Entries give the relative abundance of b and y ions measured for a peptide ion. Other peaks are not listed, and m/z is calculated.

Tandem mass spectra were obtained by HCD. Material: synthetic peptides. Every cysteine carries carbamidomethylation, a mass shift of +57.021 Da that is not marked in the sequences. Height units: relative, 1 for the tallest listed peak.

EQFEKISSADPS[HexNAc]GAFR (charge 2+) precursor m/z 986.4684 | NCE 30
BEGIN PEAKS
175.12, 0.03 = y1
258.11, 0.20 = b2
322.19, 0.02 = y2
405.18, 0.06 = b3
450.25, 0.02 = y4
534.22, 0.09 = b4
662.31, 0.06 = b5
719.86, 0.04 = y12²⁺
775.40, 0.33 = b6
837.41, 1.00 = y6
857.92, 0.03 = y14²⁺
862.43, 0.08 = b7
952.44, 0.09 = y7
1020.50, 0.03 = b9
1023.47, 0.09 = y8
1110.51, 0.15 = y9
1135.53, 0.31 = b10
1197.54, 0.53 = y10
1310.62, 0.26 = y11
1438.72, 0.09 = y12
END PEAKS

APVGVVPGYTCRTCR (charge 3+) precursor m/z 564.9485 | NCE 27
BEGIN PEAKS
169.10, 0.16 = b2
268.17, 0.07 = b3
325.19, 0.04 = b4
424.26, 0.04 = b5
523.32, 0.03 = b6
537.23, 0.01 = y8²⁺
585.76, 0.38 = y9²⁺
635.29, 0.28 = y10²⁺
684.83, 0.10 = y11²⁺
713.34, 1.00 = y12²⁺
762.87, 0.53 = y13²⁺
811.40, 0.04 = y14²⁺
END PEAKS

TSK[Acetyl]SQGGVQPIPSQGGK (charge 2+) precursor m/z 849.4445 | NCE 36
BEGIN PEAKS
147.11, 0.01 = y1
204.13, 0.02 = y2
261.16, 0.10 = y3
359.19, 0.06 = b3
389.21, 0.06 = y4
446.22, 0.03 = b4
458.23, 0.02 = b9²⁺
476.25, 0.09 = y5
573.30, 1.00 = y6
686.38, 0.03 = y7
783.44, 0.24 = y8
911.49, 0.02 = y9
1124.61, 0.07 = y12
1125.59, 0.03 = b11
1339.70, 0.03 = y14
END PEAKS

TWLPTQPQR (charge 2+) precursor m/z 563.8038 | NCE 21
BEGIN PEAKS
288.13, 0.64 = b2
363.70, 0.08 = y6²⁺
400.23, 0.06 = y3
401.22, 0.36 = b3
420.24, 0.20 = y7²⁺
528.29, 0.01 = y4
629.34, 0.02 = y5
726.39, 1.00 = y6
727.38, 0.29 = b6
839.47, 0.30 = y7
END PEAKS

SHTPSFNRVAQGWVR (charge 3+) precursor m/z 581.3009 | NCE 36
BEGIN PEAKS
175.12, 0.26 = y1
225.10, 0.97 = b2
274.19, 0.02 = y2
326.15, 0.20 = b3
517.29, 0.05 = y4
543.30, 0.02 = y9²⁺
616.84, 0.04 = y10²⁺
645.35, 0.04 = y5
660.35, 0.09 = y11²⁺
708.88, 1.00 = y12²⁺
716.38, 0.14 = y6
759.40, 0.36 = y13²⁺
815.45, 0.09 = y7
END PEAKS

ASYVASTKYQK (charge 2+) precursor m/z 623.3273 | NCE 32
BEGIN PEAKS
147.11, 0.09 = y1
159.08, 0.07 = b2
275.17, 0.06 = y2
322.14, 0.27 = b3
377.71, 0.02 = y6²⁺
413.23, 0.07 = y7²⁺
421.21, 0.13 = b4
438.23, 0.22 = y3
462.76, 0.11 = y8²⁺
492.25, 0.03 = b5
544.29, 0.12 = y9²⁺
566.33, 0.09 = y4
579.28, 0.01 = b6
587.81, 0.07 = y10²⁺
667.38, 0.14 = y5
680.33, 0.04 = b7
754.41, 0.44 = y6
808.42, 0.07 = b8
825.45, 1.00 = y7
924.51, 0.35 = y8
971.48, 0.02 = b9
1087.58, 0.07 = y9
1099.54, 0.01 = b10
END PEAKS

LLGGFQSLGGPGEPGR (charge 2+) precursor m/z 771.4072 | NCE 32
BEGIN PEAKS
175.12, 0.06 = y1
227.18, 0.14 = b2
232.14, 0.03 = y2
284.20, 0.04 = b3
329.19, 0.87 = y3
341.22, 0.05 = b4
458.24, 0.09 = y4
488.29, 0.05 = b5
515.26, 0.03 = y5
612.31, 0.27 = y6
616.35, 0.03 = b6
669.33, 0.34 = y7
703.38, 0.05 = b7
714.87, 0.02 = y15²⁺
726.35, 1.00 = y8
816.46, 0.02 = b8
839.44, 0.35 = y9
926.47, 0.67 = y10
1054.53, 0.31 = y11
1201.60, 0.10 = y12
1213.62, 0.01 = b13
1258.62, 0.09 = y13
1315.64, 0.43 = y14
1428.72, 0.02 = y15
END PEAKS

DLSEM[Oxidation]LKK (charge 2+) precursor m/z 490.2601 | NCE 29
BEGIN PEAKS
147.11, 0.17 = y1
229.12, 0.31 = b2
275.21, 0.06 = y2
316.15, 0.02 = b3
376.20, 0.17 = y6²⁺
388.29, 0.04 = y3
432.75, 0.19 = y7²⁺
535.33, 0.05 = y4
592.23, 0.04 = b5
664.37, 0.11 = y5
705.31, 0.01 = b6
751.40, 1.00 = y6
END PEAKS

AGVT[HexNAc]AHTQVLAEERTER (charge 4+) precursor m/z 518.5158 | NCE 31
BEGIN PEAKS
129.07, 0.04 = b2
175.12, 0.14 = y1
228.13, 0.14 = b3
281.16, 0.07 = y4²⁺
345.68, 0.25 = y5²⁺
445.72, 0.03 = y7²⁺
490.25, 0.34 = y12³⁺
502.26, 0.06 = y8²⁺
513.93, 0.18 = y13³⁺
551.80, 0.06 = y9²⁺
561.31, 0.02 = y4
615.83, 0.24 = y10²⁺
666.35, 0.69 = y11²⁺
734.88, 1.00 = y12²⁺
770.40, 0.66 = y13²⁺
890.43, 0.01 = y7
END PEAKS

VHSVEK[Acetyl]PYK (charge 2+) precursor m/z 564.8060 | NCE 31
BEGIN PEAKS
147.11, 0.08 = y1
237.13, 0.72 = b2
310.18, 0.04 = y2
324.17, 0.08 = b3
361.70, 0.03 = b6²⁺
407.23, 0.41 = y3
423.24, 0.01 = b4
515.27, 0.67 = y8²⁺
552.28, 0.03 = b5
577.33, 0.13 = y4
706.38, 0.08 = y5
722.38, 0.09 = b6
805.45, 0.14 = y6
892.48, 1.00 = y7
982.50, 0.02 = b8
1029.54, 0.02 = y8
END PEAKS

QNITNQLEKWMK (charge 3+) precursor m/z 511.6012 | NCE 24
BEGIN PEAKS
147.11, 0.08 = y1
243.11, 0.06 = b2
278.15, 0.02 = y2
296.67, 0.02 = y4²⁺
356.19, 0.01 = b3
417.73, 0.04 = y6²⁺
464.23, 0.04 = y3
481.76, 0.07 = y7²⁺
538.78, 0.43 = y8²⁺
589.31, 1.00 = y9²⁺
592.33, 0.03 = y4
645.85, 0.43 = y10²⁺
693.85, 0.02 = b11²⁺
702.87, 0.12 = y11²⁺
721.37, 0.10 = y5
834.45, 0.05 = y6
962.51, 0.01 = y7
END PEAKS

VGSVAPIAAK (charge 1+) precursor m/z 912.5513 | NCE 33
BEGIN PEAKS
147.11, 0.02 = y1
218.15, 0.05 = y2
244.13, 0.07 = b3
289.19, 0.21 = y3
343.20, 0.02 = b4
402.27, 0.03 = y4
414.23, 0.10 = b5
499.32, 1.00 = y5
511.29, 0.08 = b6
570.36, 0.24 = y6
624.37, 0.07 = b7
669.43, 0.04 = y7
695.41, 0.07 = b8
756.46, 0.03 = y8
766.45, 0.02 = b9
813.48, 0.04 = y9
END PEAKS

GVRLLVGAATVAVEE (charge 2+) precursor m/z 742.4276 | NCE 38
BEGIN PEAKS
148.06, 0.46 = y1
277.10, 0.27 = y2
313.20, 0.16 = b3
376.17, 0.08 = y3
383.75, 0.33 = b8²⁺
419.27, 0.30 = b9²⁺
426.28, 0.10 = b4
469.79, 0.43 = b10²⁺
539.37, 0.22 = b5
638.43, 0.44 = b6
695.46, 0.17 = b7
766.49, 0.48 = b8
837.53, 0.62 = b9
938.58, 0.98 = b10
1037.65, 0.44 = b11
1108.68, 1.00 = b12
1207.75, 0.19 = b13
END PEAKS